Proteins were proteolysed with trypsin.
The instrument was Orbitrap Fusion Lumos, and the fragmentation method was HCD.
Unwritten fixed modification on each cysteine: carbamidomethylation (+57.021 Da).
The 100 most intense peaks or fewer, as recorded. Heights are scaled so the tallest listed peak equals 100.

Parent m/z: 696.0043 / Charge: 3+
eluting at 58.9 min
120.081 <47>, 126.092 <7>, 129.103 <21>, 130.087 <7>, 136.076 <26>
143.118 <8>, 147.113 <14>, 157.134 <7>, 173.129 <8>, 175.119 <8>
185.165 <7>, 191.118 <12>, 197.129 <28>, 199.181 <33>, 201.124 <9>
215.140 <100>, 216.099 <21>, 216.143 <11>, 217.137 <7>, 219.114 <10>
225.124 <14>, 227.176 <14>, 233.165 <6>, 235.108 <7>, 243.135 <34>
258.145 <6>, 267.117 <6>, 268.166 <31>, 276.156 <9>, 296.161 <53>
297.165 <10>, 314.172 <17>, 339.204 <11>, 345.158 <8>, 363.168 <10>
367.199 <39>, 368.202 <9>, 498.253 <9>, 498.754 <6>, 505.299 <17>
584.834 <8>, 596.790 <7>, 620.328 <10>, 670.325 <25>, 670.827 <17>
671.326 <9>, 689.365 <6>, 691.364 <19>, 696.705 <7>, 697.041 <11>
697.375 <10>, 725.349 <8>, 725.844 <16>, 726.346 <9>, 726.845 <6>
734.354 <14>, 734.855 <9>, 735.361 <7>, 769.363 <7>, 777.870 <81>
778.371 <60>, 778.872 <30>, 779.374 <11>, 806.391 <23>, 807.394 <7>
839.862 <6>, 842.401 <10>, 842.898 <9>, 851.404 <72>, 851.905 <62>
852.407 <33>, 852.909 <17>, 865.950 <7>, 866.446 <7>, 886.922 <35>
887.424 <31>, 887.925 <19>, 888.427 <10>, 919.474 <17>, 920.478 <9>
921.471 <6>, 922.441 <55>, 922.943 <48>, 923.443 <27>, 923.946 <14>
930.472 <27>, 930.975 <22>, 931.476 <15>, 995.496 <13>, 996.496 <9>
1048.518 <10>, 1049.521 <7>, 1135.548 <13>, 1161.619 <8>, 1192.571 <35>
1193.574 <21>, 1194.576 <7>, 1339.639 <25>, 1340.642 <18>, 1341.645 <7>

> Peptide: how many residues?
Length: 19 residues.

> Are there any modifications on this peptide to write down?
Nope.

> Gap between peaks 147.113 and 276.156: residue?
Measured gap 129.043 versus residue mass 129.043: a match to glutamate (E).

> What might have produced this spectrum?
ELAAFSQFGSELDADTKEK (confident)

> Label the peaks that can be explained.
F immonium 120.081, y1-18 129.103, y1-17 130.087, y1 147.113, internal AF-28 191.118, a2 215.140, internal SQ 216.099, a2 isotope 216.143, internal AF 219.114, b2-18 225.124, internal FS 235.108, b2 243.135, y2-18 258.145, y2 276.156, b3-18 296.161, b3-18 isotope 297.165, b3 314.172, internal FSQ-18 345.158, internal FSQ 363.168, b4-18 367.199, b4-18 isotope 368.202, y4 505.299, y11^2 596.790, y5 620.328, y12^2 670.325, y12^2 isotope 670.827, y12^2 2nd isotope 671.326, y6 691.364, y13-18^2 725.349, y13-17^2 725.844, y13-17^2 isotope 726.346, y13-17^2 2nd isotope 726.845, y13^2 734.354, y13^2 isotope 734.855, y13^2 2nd isotope 735.361, y14-17^2 769.363, y14^2 777.870, y14^2 isotope 778.371, y14^2 2nd isotope 778.872, y14^2 3rd isotope 779.374, y7 806.391, y7 isotope 807.394, y15-18^2 842.401, y15-18^2 isotope 842.898, y15^2 851.404, y15^2 isotope 851.905, y15^2 2nd isotope 852.407, y15^2 3rd isotope 852.909, y16^2 886.922, y16^2 isotope 887.424, y16^2 2nd isotope 887.925, y16^2 3rd isotope 888.427, y8 919.474, y8 isotope 920.478, y17^2 922.441, y17^2 isotope 922.943, y17^2 2nd isotope 923.443, y17^2 3rd isotope 923.946, y9 1048.518, y9 isotope 1049.521, y10 1135.548, y11 1192.571, y11 isotope 1193.574, y11 2nd isotope 1194.576, y12 1339.639, y12 isotope 1340.642, y12 2nd isotope 1341.645